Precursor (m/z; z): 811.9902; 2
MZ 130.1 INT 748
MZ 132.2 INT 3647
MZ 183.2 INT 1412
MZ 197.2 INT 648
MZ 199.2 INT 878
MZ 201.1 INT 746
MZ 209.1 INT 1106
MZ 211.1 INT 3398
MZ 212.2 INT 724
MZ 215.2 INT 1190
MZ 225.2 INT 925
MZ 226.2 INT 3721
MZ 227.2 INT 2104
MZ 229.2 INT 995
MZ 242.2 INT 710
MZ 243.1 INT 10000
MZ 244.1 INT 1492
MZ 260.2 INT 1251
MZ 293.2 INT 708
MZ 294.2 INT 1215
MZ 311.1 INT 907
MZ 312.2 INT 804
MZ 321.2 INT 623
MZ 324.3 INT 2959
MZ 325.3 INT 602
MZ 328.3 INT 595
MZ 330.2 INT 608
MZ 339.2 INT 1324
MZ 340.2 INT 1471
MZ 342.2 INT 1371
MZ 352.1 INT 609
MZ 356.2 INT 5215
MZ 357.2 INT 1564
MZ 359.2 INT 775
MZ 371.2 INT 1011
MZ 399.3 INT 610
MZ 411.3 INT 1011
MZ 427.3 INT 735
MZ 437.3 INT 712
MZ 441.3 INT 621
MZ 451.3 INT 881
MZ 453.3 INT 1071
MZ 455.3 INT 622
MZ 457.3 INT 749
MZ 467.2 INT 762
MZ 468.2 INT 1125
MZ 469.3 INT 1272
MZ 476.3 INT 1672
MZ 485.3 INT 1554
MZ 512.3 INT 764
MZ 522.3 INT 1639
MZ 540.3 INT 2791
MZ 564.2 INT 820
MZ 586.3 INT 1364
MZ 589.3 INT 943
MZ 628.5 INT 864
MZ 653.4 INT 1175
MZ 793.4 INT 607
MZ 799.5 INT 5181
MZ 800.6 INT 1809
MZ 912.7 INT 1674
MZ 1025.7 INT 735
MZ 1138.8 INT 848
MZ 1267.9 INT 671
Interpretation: NQIELLIPLISEIK
Chance of being right: 0.99
Theoretical neutral mass: 1621.9655 Da | Mass error: +0.2 ppm | Matched intensity: 49% | Bonds covered: 9 of 13 | Observed mass: 1621.966 Da
Peak annotations: {"130.1": "y1-NH3", "215.2": "a2", "225.2": "b2-H2O", "226.2": "b2-NH3", "242.2": "y2-H2O", "243.1": "b2", "260.2": "y2", "328.3": "a3", "339.2": "b3-NH3", "356.2": "b3", "357.2": "b3 iso1", "371.2": "y3-H2O", "457.3": "a4", "467.2": "b4-H2O", "468.2": "b4-NH3", "476.3": "y4", "485.3": "b4", "589.3": "y5", "799.5": "y7", "800.6": "y7 iso1", "912.7": "y8", "1025.7": "y9", "1138.8": "y10", "1267.9": "y11"}

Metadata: The sample material stems from Apis mellifera. Recorded for this sample: material: hemocytes; extract: cell-surface tryptic shaving peptides. The peptides result from digestion with trypsin. The spectra come from Orbitrap Exploris 240, and fragmentation was by HCD. The fragment scans are low resolution (about ±0.5 m/z).